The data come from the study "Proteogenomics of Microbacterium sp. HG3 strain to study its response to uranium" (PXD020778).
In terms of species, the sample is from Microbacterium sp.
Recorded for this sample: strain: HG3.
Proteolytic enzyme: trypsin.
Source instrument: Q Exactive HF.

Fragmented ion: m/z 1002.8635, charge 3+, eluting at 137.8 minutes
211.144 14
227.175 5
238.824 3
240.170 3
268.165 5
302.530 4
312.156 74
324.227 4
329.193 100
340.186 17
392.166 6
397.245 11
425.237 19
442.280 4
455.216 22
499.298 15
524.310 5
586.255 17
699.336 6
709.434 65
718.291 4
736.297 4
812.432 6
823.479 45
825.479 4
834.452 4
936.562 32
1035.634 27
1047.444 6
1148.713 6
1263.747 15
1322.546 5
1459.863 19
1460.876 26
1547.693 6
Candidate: ILPIEDMPFM[Oxidation]ADGTPVDIVLNPLGIPGR
Confidence in the match: favoured, 80%
Other possibilities: ILPIEDM[Oxidation]PFMADGTPVDIVLNPLGIPGR [outside chance, 10%]
Neutral mass: 3005.569 Da
Assignments (first sequence): internal LP 211.144; b2 227.175; internal PLG 268.165; internal PVD 312.156; b3 324.227; y3 329.193; internal PIE 340.186; internal PFM[Oxidation] 392.166; internal PVDI 425.237; y4 442.280; internal PIED 455.216; y5 499.298; internal PVDIV 524.310; internal PIEDM 586.255; y7 709.434; y8 823.479; y9 936.562; y10 1035.634; y11 1148.713; y12 1263.747; y14 1459.863; y14 M+1 1460.876